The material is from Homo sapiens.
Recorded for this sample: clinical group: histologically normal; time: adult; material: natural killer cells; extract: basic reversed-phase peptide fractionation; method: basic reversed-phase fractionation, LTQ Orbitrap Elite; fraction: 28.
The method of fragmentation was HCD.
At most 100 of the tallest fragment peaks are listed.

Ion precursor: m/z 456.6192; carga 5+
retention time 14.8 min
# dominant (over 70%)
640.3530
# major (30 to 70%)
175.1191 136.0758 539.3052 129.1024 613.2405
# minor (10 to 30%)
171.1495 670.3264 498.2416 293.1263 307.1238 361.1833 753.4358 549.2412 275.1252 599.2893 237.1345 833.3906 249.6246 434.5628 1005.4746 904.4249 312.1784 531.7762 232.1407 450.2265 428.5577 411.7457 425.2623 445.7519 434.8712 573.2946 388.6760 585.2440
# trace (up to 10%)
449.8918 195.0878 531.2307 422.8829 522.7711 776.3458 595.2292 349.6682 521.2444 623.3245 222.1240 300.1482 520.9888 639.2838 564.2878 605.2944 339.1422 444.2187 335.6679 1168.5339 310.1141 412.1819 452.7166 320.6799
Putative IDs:
- VVHHGSGVGSGHYTAYATHEGR | almost certain
Modified residues: none; Precursor error: -1.4 ppm; Cleavages seen: 11 of 21; Neutral mass: 2278.060 Da
Peaks accounted for: y1 at 175.1191; y2 at 232.1407; y3 at 361.1833; y4 at 498.2416; y4^2 at 249.6246; y5 at 599.2893; y5^2 at 300.1482; y6 at 670.3264; y6^2 at 335.6679; y7 at 833.3906; y8 at 904.4249; y8^2 at 452.7166; y9 at 1005.4746; y10 at 1168.5339; b4^2 at 237.1345; b10-18^2 at 450.2265; a2 at 171.1495; HGSG internal at 339.1422; immonium Y at 136.0758